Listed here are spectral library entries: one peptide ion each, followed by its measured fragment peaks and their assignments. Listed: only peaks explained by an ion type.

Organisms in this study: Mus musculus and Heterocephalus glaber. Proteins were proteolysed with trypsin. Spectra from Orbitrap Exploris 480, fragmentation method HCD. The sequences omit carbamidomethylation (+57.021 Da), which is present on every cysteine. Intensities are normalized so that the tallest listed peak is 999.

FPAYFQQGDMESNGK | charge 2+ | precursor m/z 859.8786
120.081	449	imm(F)
129.102	222	y1-H2O
141.103	180	int. PA-CO
169.097	576	int. PA
204.135	365	y2
217.134	562	a2
245.129	931	b2
283.143	204	int. YF-CO
301.151	137	y3-NH3
311.139	142	int. YF
316.166	949	b3
318.179	261	y3
332.161	687	int. PAY
388.187	157	y4-NH3
405.209	641	y4
451.235	853	a4
479.229	639	b4
534.251	238	y5
607.289	158	int. PAYFQ
665.292	462	y6
754.356	179	b6
780.321	163	y7
786.346	510	y14²⁺
820.316	150	y8-NH3
837.341	895	y8
947.384	193	y9-H2O
948.375	528	y9-NH3
965.399	553	y9
1054.465	170	b9
1075.455	187	y10-H2O
1076.434	618	y10-NH3
1093.459	384	y10
1240.527	999	y11
1403.591	473	y12
1474.630	353	y13
Estimated confidence: very high, 99%